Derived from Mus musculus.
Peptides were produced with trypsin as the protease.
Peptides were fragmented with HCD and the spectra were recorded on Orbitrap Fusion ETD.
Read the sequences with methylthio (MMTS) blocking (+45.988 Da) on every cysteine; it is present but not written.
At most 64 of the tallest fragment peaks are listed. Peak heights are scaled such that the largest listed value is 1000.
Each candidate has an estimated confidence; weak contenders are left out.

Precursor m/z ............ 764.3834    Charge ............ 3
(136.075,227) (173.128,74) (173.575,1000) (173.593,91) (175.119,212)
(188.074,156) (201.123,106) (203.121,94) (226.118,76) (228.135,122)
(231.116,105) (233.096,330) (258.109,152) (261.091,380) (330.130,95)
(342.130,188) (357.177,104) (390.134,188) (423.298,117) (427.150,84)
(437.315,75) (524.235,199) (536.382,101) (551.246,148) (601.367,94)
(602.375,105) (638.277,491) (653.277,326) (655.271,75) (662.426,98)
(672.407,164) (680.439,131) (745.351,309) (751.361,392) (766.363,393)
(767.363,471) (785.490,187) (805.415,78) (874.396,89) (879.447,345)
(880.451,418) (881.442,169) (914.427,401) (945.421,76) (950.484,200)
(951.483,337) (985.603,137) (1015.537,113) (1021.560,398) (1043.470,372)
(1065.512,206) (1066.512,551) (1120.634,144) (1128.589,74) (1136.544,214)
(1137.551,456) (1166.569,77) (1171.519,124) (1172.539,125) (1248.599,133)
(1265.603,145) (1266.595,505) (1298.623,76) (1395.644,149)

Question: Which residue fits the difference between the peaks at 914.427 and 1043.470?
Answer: A residue mass of 129.043, that of glutamate (E), matches the observed gap of 129.043.

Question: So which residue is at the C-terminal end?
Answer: Arginine (R)

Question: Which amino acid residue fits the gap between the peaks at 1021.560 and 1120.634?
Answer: The residue matching the gap of 99.074 is valine (V), residue mass 99.068.

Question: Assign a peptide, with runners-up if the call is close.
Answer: VPLILGSPEDVQEYLSCVQR
Confidence in the match: 99%
Next best: none found

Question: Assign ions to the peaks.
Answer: 175.119: y1, 551.246: y4, 638.277: y5, 751.361: y6, 914.427: y7, 1043.470: y8, 1171.519: y9, 423.298: b4, 536.382: b5, 680.439: b7, 1021.560: b10, 1120.634: b11, 662.426: b7-H2O, 342.130: int(PED), 357.177: int(VQE), 437.315: int(PLIL), 136.075: Imm-Y
Probable co-eluting peptide: VQDDEVGDGTTSVTVLAAELLR, charge 3, m/z 763.39; its peaks: 228.135: b2, 601.367: y5, 672.407: y6, 785.490: y7, 985.603: y9